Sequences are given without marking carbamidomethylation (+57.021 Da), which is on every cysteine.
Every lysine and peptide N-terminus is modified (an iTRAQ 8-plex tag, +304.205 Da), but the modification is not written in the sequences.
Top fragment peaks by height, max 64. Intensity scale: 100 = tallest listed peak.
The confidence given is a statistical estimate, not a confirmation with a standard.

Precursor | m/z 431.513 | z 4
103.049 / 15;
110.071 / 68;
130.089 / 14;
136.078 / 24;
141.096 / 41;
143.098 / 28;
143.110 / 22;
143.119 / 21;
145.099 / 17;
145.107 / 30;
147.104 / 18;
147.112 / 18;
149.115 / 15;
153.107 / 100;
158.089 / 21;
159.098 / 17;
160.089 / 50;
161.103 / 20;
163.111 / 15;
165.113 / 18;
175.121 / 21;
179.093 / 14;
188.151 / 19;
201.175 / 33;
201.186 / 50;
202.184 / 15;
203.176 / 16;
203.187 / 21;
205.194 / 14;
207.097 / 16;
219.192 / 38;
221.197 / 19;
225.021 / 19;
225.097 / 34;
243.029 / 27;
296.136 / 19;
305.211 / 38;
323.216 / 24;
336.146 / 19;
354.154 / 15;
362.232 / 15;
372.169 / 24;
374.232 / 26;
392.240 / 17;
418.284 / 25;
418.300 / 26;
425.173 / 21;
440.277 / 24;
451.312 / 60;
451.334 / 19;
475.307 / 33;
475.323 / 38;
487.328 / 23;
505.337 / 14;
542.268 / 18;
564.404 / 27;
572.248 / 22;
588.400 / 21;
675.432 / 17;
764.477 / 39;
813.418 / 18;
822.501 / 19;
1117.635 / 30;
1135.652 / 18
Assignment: IGLFSHAEIK - firm
Matched intensity: 30%; Organism: Mus musculus; Neutral mass: 1722.023 Da
Ion assignments:
451.312: y(1)+
564.404: y(2)+
764.477: y(4)+
1135.652: y(7)+
418.300: b(1)+
475.323: b(2)+
588.400: b(3)+
822.501: b(5)+
675.432: y(3)-H2O+
374.232: y(4)-NH3++
1117.635: y(7)-H2O+
296.136: internal SHA
354.154: internal FSH-H2O
372.169: internal FSH
110.071: imm H
305.211: tag ion

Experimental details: Species: Mus musculus. Sample conditions: material: cultured fibroblast cells; time: 24 h treatment; medium: DMEM with 10% fetal bovine serum; mixed in run: normal NIH-3T3 and Ras-transformed NIH-3T3 cells treated with vehicle (DMSO), geldanamycin, PU-H71 or pochoxime A. The digest was prepared with trypsin. Instrument: TripleTOF 5600.